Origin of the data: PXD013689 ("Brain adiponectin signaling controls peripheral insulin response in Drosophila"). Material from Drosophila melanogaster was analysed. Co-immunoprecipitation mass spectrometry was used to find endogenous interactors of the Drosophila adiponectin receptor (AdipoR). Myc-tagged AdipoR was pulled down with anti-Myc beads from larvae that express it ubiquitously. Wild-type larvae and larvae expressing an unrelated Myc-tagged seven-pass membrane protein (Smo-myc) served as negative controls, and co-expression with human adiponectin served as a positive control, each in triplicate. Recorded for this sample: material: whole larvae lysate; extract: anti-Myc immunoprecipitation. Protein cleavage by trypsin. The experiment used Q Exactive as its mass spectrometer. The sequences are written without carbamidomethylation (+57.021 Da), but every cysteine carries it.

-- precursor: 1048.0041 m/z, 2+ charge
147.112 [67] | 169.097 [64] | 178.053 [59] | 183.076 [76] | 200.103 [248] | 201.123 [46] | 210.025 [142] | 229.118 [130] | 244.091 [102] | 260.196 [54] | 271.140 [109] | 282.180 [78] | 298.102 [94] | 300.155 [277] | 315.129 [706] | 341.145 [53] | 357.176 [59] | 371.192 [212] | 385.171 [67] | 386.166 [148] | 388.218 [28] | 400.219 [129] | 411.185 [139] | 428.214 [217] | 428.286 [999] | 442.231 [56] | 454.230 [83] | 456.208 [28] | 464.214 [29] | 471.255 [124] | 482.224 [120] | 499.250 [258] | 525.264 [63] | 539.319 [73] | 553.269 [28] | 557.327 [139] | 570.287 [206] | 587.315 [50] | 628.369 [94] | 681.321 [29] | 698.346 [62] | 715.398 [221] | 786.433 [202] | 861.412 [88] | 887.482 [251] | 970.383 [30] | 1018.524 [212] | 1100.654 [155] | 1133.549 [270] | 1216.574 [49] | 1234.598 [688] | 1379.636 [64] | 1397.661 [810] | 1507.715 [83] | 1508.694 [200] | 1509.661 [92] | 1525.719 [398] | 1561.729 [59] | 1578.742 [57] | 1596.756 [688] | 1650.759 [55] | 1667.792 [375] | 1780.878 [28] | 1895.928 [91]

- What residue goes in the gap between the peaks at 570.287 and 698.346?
  Observed 128.059, residue mass 128.059, matched to glutamine (Q).

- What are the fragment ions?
  147.112 y1 | 260.196 y2 | 428.286 y4 | 557.327 y5 | 628.369 y6 | 715.398 y7 | 786.433 y8 | 887.482 y9 | 1018.524 y10 | 1133.549 y11 | 1234.598 y12 | 1397.661 y13 | 1525.719 y14 | 1596.756 y15 | 1667.792 y16 | 1780.878 y17 | 200.103 b2 | 315.129 b3 | 428.214 b4 | 499.250 b5 | 570.287 b6 | 698.346 b7 | 861.412 b8 | 539.319 y5-18 | 1507.715 y14-18 | 1508.694 y14-17 | 1578.742 y15-18 | 1650.759 y16-17 | 183.076 b2-17 | 298.102 b3-17 | 411.185 b4-17 | 482.224 b5-17 | 681.321 b7-17 | 400.219 a4 | 471.255 a5 | 169.097 internal PA | 201.123 internal DL-28 | 229.118 internal DL | 244.091 internal QD | 271.140 internal AAQ | 282.180 internal PAI | 300.155 internal DLA | 357.176 internal QDL | 371.192 internal DLAA | 385.171 internal SAEP | 464.214 internal AQYT

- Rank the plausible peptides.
  - AQDLAAQYTDMTASAEPAIK | 0.99

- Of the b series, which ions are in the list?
  b2, b3, b4, b5, b6, b7 and b8.